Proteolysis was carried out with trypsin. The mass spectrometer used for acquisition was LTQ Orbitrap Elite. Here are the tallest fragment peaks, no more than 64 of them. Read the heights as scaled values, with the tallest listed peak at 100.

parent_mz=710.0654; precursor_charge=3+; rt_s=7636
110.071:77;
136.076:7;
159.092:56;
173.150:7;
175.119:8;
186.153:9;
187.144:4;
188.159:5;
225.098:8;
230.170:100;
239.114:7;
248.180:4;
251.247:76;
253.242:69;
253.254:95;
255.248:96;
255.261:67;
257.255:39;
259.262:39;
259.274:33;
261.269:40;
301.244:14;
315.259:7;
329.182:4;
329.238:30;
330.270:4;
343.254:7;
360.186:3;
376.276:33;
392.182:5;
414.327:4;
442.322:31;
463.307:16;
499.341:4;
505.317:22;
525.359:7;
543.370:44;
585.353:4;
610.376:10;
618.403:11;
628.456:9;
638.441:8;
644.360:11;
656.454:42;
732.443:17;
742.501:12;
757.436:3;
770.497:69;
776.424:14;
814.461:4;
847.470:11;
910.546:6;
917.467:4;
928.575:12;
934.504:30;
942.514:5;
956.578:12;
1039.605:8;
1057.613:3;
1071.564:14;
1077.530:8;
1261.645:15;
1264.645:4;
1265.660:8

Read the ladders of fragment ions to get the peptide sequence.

Precursor m/z = 710.0654, charge = 3+, neutral mass = 2127.174 Da.

y fragments, read from the C-terminus, starting with one water and one proton (19.018):
y1 376.276: +357.258 = K(+229.16)
y2 505.317: +129.041 = E
y3 618.403: +113.086 = L/I
y4 732.443: +114.040 = N
y5 847.470: +115.027 = D
y6 934.504: +87.034 = S
y7 1071.564: +137.060 = H
Whole peptide (MH+) minus the last y ion: 1056.62 = an unresolved gap

The b series goes from the N-terminus, and its starting value is a proton (1.007):
b1 329.238: +328.231 = V with the terminal +229.16
b2 442.322: +113.084 = L/I
b3 543.370: +101.048 = T
b4 656.454: +113.084 = L/I
b5 770.497: +114.043 = N
b6 956.578: +186.081 = W

The complement of y 1071.564 lies 101.05 from b 956.578: T

For the matched peptide, [TMT6plex]-VITLNWTHSDNLEK[TMT6plex], the calculated mass is 2127.173 Da. The masses do not tell L from I, so that choice is not read from the ladders.

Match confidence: high
Peak assignments: [(110.071, "imm H"), (159.092, "imm W"), (230.170, "tag ion"), (301.244, "a1"), (329.182, "internal TLN"), (329.238, "b1"), (376.276, "y1"), (414.327, "a2"), (442.322, "b2"), (505.317, "y2"), (525.359, "b3-H2O"), (543.370, "b3"), (618.403, "y3"), (628.456, "a4"), (638.441, "b4-H2O"), (656.454, "b4"), (732.443, "y4"), (742.501, "a5"), (770.497, "b5"), (847.470, "y5"), (928.575, "a6"), (934.504, "y6"), (956.578, "b6"), (1039.605, "b7-H2O"), (1071.564, "y7")]